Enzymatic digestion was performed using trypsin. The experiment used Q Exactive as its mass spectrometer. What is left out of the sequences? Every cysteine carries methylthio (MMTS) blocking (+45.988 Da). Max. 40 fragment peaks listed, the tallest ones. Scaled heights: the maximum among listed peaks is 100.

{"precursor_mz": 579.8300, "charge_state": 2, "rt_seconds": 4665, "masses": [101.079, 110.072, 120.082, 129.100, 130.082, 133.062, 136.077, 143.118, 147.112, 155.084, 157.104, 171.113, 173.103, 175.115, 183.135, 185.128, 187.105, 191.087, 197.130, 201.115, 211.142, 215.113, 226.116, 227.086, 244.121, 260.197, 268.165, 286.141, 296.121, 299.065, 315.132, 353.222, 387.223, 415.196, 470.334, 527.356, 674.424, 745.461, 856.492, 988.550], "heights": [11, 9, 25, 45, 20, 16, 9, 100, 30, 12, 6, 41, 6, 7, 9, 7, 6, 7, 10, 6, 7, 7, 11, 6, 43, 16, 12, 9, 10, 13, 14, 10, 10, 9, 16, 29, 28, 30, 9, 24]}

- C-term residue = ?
  It is lysine (K).

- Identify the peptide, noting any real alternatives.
  AVDQAFGPLIK
Confidence: 0.99

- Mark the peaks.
  y1 = 147.112 | y2 = 260.197 | y4 = 470.334 | y5 = 527.356 | y6 = 674.424 | y7 = 745.461 | y9 = 988.550 | b2 = 171.113 | b3 = 286.141 | y8-NH3 = 856.492 | a2 = 143.118 | internal PL = 211.142 | internal GPL = 268.165 | internal DQA = 315.132 | imm F = 120.082

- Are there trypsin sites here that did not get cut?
  No.

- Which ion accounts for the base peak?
  The ion observed at m/z 143.118 is a2. It represents the first 2 residues (AV), charge 1+, minus CO.

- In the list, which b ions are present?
  b2 and b3.

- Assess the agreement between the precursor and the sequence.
  Calc. m/z 579.8295, error +0.9 ppm.